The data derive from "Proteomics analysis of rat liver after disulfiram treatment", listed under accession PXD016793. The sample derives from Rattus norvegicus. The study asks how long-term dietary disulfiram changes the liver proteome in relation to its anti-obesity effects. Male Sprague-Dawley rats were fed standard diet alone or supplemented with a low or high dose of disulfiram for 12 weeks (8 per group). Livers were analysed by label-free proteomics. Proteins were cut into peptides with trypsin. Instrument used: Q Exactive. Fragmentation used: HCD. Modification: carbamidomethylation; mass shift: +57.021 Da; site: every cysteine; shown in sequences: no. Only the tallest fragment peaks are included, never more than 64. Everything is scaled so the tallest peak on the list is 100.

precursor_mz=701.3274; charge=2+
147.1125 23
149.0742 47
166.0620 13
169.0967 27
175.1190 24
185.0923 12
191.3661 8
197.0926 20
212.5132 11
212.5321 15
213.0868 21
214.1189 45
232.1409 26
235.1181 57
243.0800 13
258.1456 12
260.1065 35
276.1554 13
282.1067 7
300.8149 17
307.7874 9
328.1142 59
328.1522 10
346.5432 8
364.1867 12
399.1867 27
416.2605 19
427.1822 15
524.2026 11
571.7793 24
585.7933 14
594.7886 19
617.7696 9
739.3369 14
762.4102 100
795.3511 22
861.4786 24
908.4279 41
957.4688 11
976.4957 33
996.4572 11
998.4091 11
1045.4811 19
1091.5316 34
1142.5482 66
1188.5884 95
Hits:
- MQPHLDEFQEK - 99%
PTMs: none | Theoretical neutral mass: 1400.6395 Da | Share of listed intensity explained: 23% | Cleavages seen: 5 of 10 | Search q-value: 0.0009 | Source protein: Apolipoprotein A-I (Apoa1, P04639) | Observed mass: 1400.640 Da | Residues the ladder does not order: M1-Q2, P3-H4, D6-Q9
Assigned peaks: 147.1125 is y(1), 243.0800 is b(2)-NH3, 258.1456 is y(2)-H2O, 260.1065 is b(2), 276.1554 is y(2), 571.7793 is y(9)(2+), 739.3369 is internal PHLDEF, 795.3511 is y(6), 908.4279 is y(7), 1142.5482 is y(9)